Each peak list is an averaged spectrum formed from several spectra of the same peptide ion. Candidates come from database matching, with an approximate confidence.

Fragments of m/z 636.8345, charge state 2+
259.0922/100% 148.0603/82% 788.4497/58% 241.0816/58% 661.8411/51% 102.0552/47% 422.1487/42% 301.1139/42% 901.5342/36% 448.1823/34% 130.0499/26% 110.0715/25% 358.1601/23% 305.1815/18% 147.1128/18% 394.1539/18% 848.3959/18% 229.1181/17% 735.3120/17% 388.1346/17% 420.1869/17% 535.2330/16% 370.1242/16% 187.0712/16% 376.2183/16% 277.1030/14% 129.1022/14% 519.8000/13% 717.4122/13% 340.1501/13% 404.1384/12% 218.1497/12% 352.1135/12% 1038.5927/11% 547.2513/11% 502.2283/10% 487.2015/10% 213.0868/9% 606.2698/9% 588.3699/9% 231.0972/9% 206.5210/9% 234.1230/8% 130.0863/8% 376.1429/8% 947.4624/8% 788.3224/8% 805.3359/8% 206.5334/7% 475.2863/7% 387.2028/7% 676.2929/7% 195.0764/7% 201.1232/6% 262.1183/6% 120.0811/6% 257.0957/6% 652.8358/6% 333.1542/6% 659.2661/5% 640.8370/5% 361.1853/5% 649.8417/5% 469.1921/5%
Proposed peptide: M[Oxidation]SHLAELVASAK (0.99)
Formula: C54H93N15O18S; Cleavages seen: 10 of 11; From protein: Phenylalanine--tRNA ligase alpha subunit (pheS, P08312); Taxon: Escherichia coli
Annotated peaks:
259.0922/100%(unknown) 148.0603/82%(unknown) 788.4497/58%(y8) 241.0816/58%(unknown) 661.8411/51%(unknown) 102.0552/47%(imm. E) 422.1487/42%(unknown) 301.1139/42%(unknown) 901.5342/36%(y9) 448.1823/34%(unknown) 130.0499/26%(unknown) 110.0715/25%(imm. H) 358.1601/23%(unknown) 305.1815/18%(y3) 147.1128/18%(y1) 394.1539/18%(unknown) 848.3959/18%(unknown) 229.1181/17%(unknown) 735.3120/17%(unknown) 388.1346/17%(unknown) 420.1869/17%(unknown) 535.2330/16%(unknown) 370.1242/16%(unknown) 187.0712/16%(unknown) 376.2183/16%(y4) 277.1030/14%(unknown) 129.1022/14%(y1-H2O) 519.8000/13%(y10^2) 717.4122/13%(y7) 340.1501/13%(unknown) 404.1384/12%(unknown) 218.1497/12%(y2) 352.1135/12%(unknown) 1038.5927/11%(y10) 547.2513/11%(unknown) 502.2283/10%(unknown) 487.2015/10%(unknown) 213.0868/9%(unknown) 606.2698/9%(unknown) 588.3699/9%(y6) 231.0972/9%(unknown) 206.5210/9%(unknown) 234.1230/8%(unknown) 130.0863/8%(y1-NH3) 376.1429/8%(unknown) 947.4624/8%(unknown) 788.3224/8%(unknown) 805.3359/8%(unknown) 206.5334/7%(unknown) 475.2863/7%(y5) 387.2028/7%(unknown) 676.2929/7%(unknown) 195.0764/7%(unknown) 201.1232/6%(y2-NH3) 262.1183/6%(unknown) 120.0811/6%(unknown) 257.0957/6%(unknown) 652.8358/6%(unknown) 333.1542/6%(unknown) 659.2661/5%(unknown) 640.8370/5%(unknown) 361.1853/5%(unknown) 649.8417/5%(unknown) 469.1921/5%(unknown)

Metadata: This sample is of Escherichia coli origin. Fragmentation was carried out by HCD.